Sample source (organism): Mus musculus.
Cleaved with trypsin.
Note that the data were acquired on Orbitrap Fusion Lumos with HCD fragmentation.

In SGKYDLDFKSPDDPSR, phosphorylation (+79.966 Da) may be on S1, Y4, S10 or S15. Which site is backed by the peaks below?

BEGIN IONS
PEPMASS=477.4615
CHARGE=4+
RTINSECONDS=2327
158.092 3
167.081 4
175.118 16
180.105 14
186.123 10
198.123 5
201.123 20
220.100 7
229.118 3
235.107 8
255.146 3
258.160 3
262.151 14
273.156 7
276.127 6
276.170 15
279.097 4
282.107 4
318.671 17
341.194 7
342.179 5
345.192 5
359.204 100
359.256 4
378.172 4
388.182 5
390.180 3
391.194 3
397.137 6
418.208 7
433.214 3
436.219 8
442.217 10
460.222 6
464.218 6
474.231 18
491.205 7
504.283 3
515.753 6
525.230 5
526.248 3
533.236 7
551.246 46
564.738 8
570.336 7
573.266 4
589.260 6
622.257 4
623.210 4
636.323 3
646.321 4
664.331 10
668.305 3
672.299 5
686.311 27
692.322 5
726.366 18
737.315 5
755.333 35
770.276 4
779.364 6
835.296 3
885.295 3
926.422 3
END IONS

SGKYDLDFKS(ph)PDDPSR, modified at S10. Evidence: y3 at 359.204, y4 at 474.231 and y6 at 686.311. Fits S10. Does not fit S15. Localization to S10 is in line with b4 at 436.219, b5 at 551.246 and b6 at 664.331; localization to Y4 is not. Localization to S10 is in line with b4 at 436.219, b5 at 551.246 and b6 at 664.331; localization to S1 is not.

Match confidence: 99%
Interpreted peaks: {"y1-NH3": 158.092, "y1": 175.118, "y3^2": 180.105, "int. GK": 186.123, "int. DL-CO": 201.123, "int. DL": 229.118, "b3-H2O": 255.146, "y2": 262.151, "b3": 273.156, "b5^2": 276.127, "int. FK": 276.170, "int. YD": 279.097, "y3-H2O": 341.194, "y3-NH3": 342.179, "y3": 359.204, "y7-H3PO4^2": 378.172, "b7^2": 390.180, "int. DFK": 391.194, "b4-H2O": 418.208, "b4": 436.219, "y8-H3PO4^2": 442.217, "y4": 474.231, "y8^2": 491.205, "int. LDFK": 504.283, "y9-H3PO4^2": 515.753, "b5-H2O": 533.236, "b5": 551.246, "y9^2": 564.738, "y10-H3PO4^2": 573.266, "y5": 589.260, "y10^2": 622.257, "b6-H2O": 646.321, "b6": 664.331, "y6-H2O": 668.305, "y6": 686.311, "y7-H3PO4": 755.333, "b7": 779.364, "y7-H2O": 835.296, "b8": 926.422}